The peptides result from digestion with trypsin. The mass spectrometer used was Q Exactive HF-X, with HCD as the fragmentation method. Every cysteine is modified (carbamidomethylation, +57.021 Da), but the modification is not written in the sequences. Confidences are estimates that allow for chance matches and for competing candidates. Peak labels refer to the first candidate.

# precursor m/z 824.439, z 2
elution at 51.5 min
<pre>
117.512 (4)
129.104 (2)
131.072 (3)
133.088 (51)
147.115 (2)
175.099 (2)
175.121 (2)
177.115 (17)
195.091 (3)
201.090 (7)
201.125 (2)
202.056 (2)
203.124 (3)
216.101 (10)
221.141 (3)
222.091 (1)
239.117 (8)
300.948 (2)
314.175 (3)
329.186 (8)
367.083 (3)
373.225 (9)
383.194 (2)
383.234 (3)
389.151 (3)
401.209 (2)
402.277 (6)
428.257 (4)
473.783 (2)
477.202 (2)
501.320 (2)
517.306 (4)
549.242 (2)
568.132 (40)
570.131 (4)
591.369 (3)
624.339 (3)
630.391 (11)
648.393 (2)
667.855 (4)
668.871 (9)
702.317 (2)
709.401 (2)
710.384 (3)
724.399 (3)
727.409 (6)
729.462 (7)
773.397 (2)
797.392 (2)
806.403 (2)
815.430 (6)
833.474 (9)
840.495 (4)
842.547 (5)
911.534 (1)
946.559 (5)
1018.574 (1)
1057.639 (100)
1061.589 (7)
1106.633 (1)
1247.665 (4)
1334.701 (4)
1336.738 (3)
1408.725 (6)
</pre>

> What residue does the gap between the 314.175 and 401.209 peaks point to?
The spacing of 87.034 matches serine (S), whose residue mass is 87.032.

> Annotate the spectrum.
{"175.12": "y(1)", "201.09": "b(2)", "314.18": "b(3)", "373.23": "y(3)", "383.19": "b(4)-H2O", "401.21": "b(4)", "473.78": "y(8)++", "501.32": "y(4)", "624.34": "y(10)++", "648.39": "y(5)", "667.86": "y(11)++", "702.32": "b(6)", "724.40": "y(12)++", "797.39": "b(7)-H2O", "815.43": "precursor-H2O++", "833.47": "y(7)", "946.56": "y(8)", "1061.59": "y(9)", "1247.67": "y(10)", "1334.70": "y(11)"}

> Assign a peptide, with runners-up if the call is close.
EALSWDIGQFKPTR
Probability: 99%
Alternatives: -